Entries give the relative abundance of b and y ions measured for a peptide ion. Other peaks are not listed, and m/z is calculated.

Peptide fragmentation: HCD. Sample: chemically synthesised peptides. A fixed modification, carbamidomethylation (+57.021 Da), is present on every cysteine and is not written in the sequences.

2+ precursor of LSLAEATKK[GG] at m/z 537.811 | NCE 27
```text
761.415; 100 y6
690.378; 87 y5
561.336; 52 y4
874.499; 40 y7
201.123; 38 b2
961.531; 36 y8
437.753; 22 y7²⁺
490.298; 18 y3
261.156; 16 y1
385.245; 13 b4
389.251; 12 y2
514.287; 11 b5
314.207; 10 b3
481.269; 9 y8²⁺
381.211; 5 y6²⁺
```

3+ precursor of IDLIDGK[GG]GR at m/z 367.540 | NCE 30
```text
646.327; 100 y5
531.300; 54 y4
229.118; 52 b2
759.411; 35 y6
232.140; 20 y2
474.278; 15 y3
342.202; 11 b3
237.643; 10 y3²⁺
175.119; 7 y1
380.209; 4 y6²⁺
266.154; 2 y4²⁺
323.667; 1 y5²⁺
```

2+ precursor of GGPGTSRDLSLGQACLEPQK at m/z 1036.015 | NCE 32
```text
372.224; 100 y3
1699.807; 24 b17
501.267; 10 y4
1041.532; 10 b11
728.332; 7 b8
729.344; 7 b15²⁺
774.381; 7 y6
841.416; 7 b9
845.419; 7 y7
1030.499; 7 y9
1143.583; 7 y10
1226.612; 7 b13
1230.615; 7 y11
1297.650; 7 b14
275.171; 3 y2
614.351; 3 y5
928.448; 3 b10
962.963; 3 b19²⁺
978.994; 3 y18²⁺
```

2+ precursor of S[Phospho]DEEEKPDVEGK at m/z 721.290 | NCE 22
```text
580.278; 100 y10²⁺
644.325; 85 y6
204.134; 77 y2
1238.446; 59 b10
637.791; 49 y11²⁺
432.245; 46 y4
772.420; 46 y7
901.463; 42 y8
1010.335; 33 b8
670.160; 25 b5
333.177; 24 y3
1109.403; 23 b9
1030.505; 21 y9
412.075; 17 b3
515.756; 17 y9²⁺
541.118; 17 b4
147.113; 15 y1
798.255; 15 b6
```

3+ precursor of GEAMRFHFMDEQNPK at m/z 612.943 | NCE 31
```text
415.192; 100 b7²⁺
829.377; 94 b7
825.879; 92 y13²⁺
861.377; 91 y7
730.337; 82 y6
488.727; 72 b8²⁺
244.166; 69 y2
1008.445; 45 y8
611.760; 43 b10²⁺
187.071; 38 b2
615.310; 38 y5
740.311; 35 b12²⁺
790.361; 31 y12²⁺
797.332; 29 b13²⁺
676.282; 26 b11²⁺
692.318; 22 b6
545.250; 17 b5
554.247; 17 b9²⁺
358.208; 15 y3
258.108; 12 b3
486.267; 12 y4
976.446; 12 b8
147.113; 11 y1
724.841; 9 y11²⁺
504.726; 8 y8²⁺
308.158; 6 y5²⁺
573.256; 6 y9²⁺
1107.486; 5 b9
1222.513; 5 b10
1351.556; 5 b11
646.790; 3 y10²⁺
```

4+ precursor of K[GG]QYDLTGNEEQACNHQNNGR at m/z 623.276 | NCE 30
```text
535.731; 100 y9²⁺
762.378; 81 b5
649.294; 80 b4
664.281; 77 y11²⁺
814.335; 63 y14²⁺
588.285; 61 y5
599.760; 48 y10²⁺
460.226; 45 y4
500.212; 44 y8²⁺
725.344; 40 y6
728.803; 38 y12²⁺
999.417; 38 y8
839.387; 36 y7
1070.454; 29 y9
371.204; 27 b2
785.824; 25 y13²⁺
863.426; 21 b6
864.859; 18 y15²⁺
920.447; 18 b7
534.267; 16 b3
363.176; 15 y6²⁺
420.197; 15 y7²⁺
346.183; 13 y3
582.270; 12 b9²⁺
175.119; 9 y1
232.140; 9 y2
432.217; 9 b6²⁺
1198.513; 7 y10
325.151; 6 b4²⁺
381.693; 4 b5²⁺
```

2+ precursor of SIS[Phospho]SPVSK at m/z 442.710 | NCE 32
```text
234.145; 100 y2
430.266; 97 y4
684.296; 76 y6
201.123; 64 b2
517.298; 49 y5
147.113; 31 y1
333.213; 12 y3
399.194; 10 y7²⁺
368.122; 6 b3
215.637; 3 y4²⁺
```